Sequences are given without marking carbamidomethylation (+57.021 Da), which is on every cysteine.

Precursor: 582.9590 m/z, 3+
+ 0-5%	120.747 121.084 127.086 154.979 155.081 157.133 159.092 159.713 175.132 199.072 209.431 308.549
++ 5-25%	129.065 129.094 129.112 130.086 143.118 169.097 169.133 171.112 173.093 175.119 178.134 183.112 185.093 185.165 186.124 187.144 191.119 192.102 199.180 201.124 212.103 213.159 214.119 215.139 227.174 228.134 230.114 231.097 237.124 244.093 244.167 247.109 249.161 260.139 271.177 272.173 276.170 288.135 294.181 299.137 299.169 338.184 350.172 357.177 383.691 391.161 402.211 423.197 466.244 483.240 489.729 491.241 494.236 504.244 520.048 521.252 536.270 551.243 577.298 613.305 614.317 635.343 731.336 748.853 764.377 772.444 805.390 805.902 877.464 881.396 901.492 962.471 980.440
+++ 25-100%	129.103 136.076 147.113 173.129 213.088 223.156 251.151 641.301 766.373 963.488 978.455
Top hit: HLGDAFKPDPNSSSFK
ID confidence: 99%
Calculated monoisotopic mass: 1745.8373 Da | Precursor error: +10.2 ppm | Matched intensity: 47% | Backbone bonds with an ion: 10 of 15 | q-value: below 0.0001 | Protein match: TNF receptor-associated factor 3 (Traf3, Q60803) | Position in protein: 506-521 | Protein's organism: Mus musculus | Residues the ladder does not order: G3-D4, P10-S14
Fragment annotation: y1-H2O 129.103, y1-NH3 130.086, y1 147.113, b4 2+ 212.103, a2 223.156, internal-GDA 244.093, b2 251.151, y2-H2O 276.170, y2 294.181, internal-PNS 299.137, internal-LGDA 357.177, y7 2+ 383.691, internal-GDAF 391.161, b4 423.197, a5 466.244, y9 2+ 489.729, b9 2+ 491.241, b5 494.236, a6 613.305, b6 641.301, y14 2+ 748.853, y7 766.373, y15 2+ 805.390, y8 881.396, y9 978.455

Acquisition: organism=Mus musculus. Recorded for this sample: material: brain tryptic digest; dose: 100 ng peptide injected. The enzyme used for digestion was trypsin. Measured on Q Exactive (HCD).